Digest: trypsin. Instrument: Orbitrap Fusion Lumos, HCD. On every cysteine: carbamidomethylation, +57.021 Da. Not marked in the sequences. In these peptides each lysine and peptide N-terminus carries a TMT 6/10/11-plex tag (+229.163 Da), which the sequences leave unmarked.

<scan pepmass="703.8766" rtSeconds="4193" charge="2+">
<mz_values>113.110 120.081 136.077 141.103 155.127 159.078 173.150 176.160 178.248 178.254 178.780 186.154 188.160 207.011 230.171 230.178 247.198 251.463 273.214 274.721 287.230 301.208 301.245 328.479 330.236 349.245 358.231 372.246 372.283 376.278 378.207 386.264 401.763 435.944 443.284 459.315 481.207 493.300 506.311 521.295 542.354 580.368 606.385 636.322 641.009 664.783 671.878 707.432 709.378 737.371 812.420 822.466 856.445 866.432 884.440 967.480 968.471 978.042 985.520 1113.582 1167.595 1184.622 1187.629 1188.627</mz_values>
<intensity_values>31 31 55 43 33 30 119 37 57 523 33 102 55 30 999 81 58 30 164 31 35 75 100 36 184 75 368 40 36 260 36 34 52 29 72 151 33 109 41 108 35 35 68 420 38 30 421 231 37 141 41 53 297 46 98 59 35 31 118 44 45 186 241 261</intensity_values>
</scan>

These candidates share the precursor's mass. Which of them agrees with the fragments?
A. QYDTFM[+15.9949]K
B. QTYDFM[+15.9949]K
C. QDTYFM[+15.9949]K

Answer A: QYDTFM[+15.9949]K.

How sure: 99%
Fragment ions:
ion	m/z
imm F	120.081
imm Y	136.077
whole tag	230.171
a1	330.236
b1	358.231
y1	376.278
y2-CH4SO	459.315
a2	493.300
b2	521.295
y3-CH4SO	606.385
b3	636.322
parent-CH4SO^2+	671.878
y4-CH4SO	707.432
a4	709.378
b4	737.371
y5-CH4SO	822.466
a5	856.445
b5-H2O	866.432
b5	884.440
b6-CH4SO	967.480
y6-CH4SO	985.520